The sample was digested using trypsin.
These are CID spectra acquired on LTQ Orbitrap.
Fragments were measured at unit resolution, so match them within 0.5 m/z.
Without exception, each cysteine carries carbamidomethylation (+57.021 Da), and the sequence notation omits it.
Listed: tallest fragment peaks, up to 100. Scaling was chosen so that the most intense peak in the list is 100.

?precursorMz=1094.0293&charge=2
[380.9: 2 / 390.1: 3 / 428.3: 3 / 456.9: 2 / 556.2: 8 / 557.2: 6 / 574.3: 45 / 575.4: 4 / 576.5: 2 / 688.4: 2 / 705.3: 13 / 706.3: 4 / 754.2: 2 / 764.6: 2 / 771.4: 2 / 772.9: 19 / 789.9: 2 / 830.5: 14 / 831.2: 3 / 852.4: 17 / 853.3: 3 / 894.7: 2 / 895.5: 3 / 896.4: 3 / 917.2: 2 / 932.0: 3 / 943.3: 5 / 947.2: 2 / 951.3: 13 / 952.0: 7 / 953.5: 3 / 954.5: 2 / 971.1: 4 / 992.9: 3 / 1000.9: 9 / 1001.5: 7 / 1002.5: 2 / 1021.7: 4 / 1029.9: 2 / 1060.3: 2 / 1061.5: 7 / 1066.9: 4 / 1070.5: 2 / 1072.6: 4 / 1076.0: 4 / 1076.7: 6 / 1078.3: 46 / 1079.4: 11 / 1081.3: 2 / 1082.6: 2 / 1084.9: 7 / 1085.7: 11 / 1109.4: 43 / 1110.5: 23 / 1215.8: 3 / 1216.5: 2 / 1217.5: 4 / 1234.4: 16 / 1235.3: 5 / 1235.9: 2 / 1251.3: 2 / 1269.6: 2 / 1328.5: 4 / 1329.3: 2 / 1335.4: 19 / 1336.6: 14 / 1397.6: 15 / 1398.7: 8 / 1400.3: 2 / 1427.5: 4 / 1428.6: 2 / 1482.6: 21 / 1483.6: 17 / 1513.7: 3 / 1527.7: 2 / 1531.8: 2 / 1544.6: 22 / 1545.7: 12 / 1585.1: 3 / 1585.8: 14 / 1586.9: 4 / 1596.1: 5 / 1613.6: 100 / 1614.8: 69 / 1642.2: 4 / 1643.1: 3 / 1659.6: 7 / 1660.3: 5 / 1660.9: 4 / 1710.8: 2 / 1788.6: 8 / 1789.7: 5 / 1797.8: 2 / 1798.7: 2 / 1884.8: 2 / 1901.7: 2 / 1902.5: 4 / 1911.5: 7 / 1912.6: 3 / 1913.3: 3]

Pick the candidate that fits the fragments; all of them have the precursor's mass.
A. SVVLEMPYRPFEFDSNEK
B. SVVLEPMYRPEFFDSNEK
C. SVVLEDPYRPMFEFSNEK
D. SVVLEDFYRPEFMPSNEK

SVVLEDFYRPEFMPSNEK, candidate D. Matched fragment ions of the b and y series: 15 for A, 14 for B, 13 for C and 24 for D.

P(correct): 99%
Marked peaks:
mz,ion
390.1,y3
556.2,y5-H2O
574.3,y5
575.4,y5 isotope
705.3,y6
706.3,y6 isotope
772.9,y12++
830.5,y13++
852.4,y7
853.3,y7 isotope
951.3,y15++
1000.9,y16++
1060.3,y9-H2O
1061.5,y9-NH3
1078.3,y9
1079.4,y9 isotope
1084.9,precursor-H2O++
1085.7,precursor-NH3++
1109.4,b9
1110.5,b9 isotope
1216.5,y10-H2O
1217.5,y10-NH3
1234.4,y10
1235.3,y10 isotope
1335.4,b11
1397.6,y11
1398.7,y11 isotope
1482.6,b12
1483.6,b12 isotope
1544.6,y12
1545.7,y12 isotope
1613.6,b13
1614.8,b13 isotope
1659.6,y13
1710.8,b14
1788.6,y14
1789.7,y14 isotope
1797.8,b15
1798.7,b15 isotope
1884.8,y15-NH3
1901.7,y15